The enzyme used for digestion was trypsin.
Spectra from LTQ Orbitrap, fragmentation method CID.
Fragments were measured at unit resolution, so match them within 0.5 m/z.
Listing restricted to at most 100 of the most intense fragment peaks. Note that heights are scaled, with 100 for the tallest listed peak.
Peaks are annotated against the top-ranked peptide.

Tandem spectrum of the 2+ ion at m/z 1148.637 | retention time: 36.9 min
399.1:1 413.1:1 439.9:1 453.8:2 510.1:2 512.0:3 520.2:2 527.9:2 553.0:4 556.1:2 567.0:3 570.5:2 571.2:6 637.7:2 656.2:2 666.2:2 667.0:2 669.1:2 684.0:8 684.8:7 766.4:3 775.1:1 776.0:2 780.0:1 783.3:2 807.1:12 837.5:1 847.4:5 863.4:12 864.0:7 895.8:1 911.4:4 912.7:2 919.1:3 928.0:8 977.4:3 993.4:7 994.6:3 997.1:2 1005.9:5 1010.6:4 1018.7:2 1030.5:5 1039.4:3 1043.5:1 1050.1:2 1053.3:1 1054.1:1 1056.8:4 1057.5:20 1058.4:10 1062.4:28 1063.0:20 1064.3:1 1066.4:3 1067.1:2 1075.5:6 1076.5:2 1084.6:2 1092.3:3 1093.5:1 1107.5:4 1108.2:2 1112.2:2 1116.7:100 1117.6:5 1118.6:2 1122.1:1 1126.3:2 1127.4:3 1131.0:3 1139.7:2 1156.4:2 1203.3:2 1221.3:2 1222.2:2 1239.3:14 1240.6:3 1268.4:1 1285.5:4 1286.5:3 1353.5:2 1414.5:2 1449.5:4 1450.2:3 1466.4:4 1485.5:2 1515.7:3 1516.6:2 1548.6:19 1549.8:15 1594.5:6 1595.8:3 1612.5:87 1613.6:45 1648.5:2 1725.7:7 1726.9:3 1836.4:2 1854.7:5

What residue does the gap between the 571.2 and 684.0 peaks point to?
Gap 112.8: leucine or isoleucine (L/I), residue mass 113.1.

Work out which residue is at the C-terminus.
Lysine (K)

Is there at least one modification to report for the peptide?
Yes, this peptide carries oxidation on M18.

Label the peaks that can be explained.
b6-H2O at 553.0; b6 at 571.2; b7-H2O at 666.2; b7 at 684.0; y14++ at 807.1; y7 at 847.4; y15++ at 863.4; y16++ at 928.0; y17++ at 977.4; b10-H2O at 993.4; b10-H2O isotope at 994.6; y18++ at 1005.9; y9-H2O at 1039.4; y9 at 1057.5; y9 isotope at 1058.4; y19++ at 1062.4; y10 at 1156.4; b12 at 1239.3; y11 at 1285.5; y11 isotope at 1286.5; b14 at 1449.5; y13 at 1515.7; y13 isotope at 1516.6; y14 at 1612.5; y14 isotope at 1613.6; b16 at 1648.5; y15 at 1725.7; y15 isotope at 1726.9; y16 at 1854.7

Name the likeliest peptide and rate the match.
GDLGVEIPTEEVPIAQKM(ox)LIK
Match confidence: very strong
Other candidates: none close

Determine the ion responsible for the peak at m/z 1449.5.
The ion at m/z 1449.5 is b14, corresponding to the first 14 residues (GDLGVEIPTEEVPI), charge 1+.

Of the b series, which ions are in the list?
b6, b7, b12, b14 and b16.

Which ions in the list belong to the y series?
y7, y9, y10, y11, y13, y14, y15, y16, y17, y18 and y19.